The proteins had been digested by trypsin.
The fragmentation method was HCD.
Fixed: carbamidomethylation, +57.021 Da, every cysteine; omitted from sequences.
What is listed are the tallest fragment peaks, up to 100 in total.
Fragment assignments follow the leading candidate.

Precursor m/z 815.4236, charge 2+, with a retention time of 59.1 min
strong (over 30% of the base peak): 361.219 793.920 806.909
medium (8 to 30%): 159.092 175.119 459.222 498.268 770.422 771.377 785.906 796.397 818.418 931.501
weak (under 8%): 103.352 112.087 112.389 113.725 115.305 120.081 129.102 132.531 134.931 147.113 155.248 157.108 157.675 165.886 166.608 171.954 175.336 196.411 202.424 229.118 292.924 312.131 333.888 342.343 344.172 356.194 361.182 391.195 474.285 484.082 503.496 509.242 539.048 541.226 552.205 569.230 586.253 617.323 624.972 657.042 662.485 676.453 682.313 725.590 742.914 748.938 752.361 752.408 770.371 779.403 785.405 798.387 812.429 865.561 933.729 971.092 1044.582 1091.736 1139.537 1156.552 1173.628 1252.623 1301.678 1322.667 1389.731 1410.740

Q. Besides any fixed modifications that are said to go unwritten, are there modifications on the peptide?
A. Yes, the following: carbamylation on the N-terminus.

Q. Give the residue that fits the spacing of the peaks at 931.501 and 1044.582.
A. Delta = 113.081; match: leucine or isoleucine (L/I) (residue mass 113.084).

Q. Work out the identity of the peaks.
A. immonium R-NH3 = 112.087 | y1-H2O = 157.108 | immonium W = 159.092 | y1 = 175.119 | b2-NH3 = 312.131 | y2-NH3 = 344.172 | y3 = 474.285 | b4-NH3 = 569.230 | b4 = 586.253 | b5-NH3 = 682.313 | precursor-NH3++ = 806.909 | b6 = 812.429 | y6 = 818.418 | y7 = 931.501 | y8 = 1044.582 | b9-NH3 = 1139.537 | b9 = 1156.552 | y9 = 1173.628 | b10-NH3 = 1252.623 | y10 = 1301.678

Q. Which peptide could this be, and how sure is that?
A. (+43.01)-REQELLSQELWR
Assignment confidence: almost certain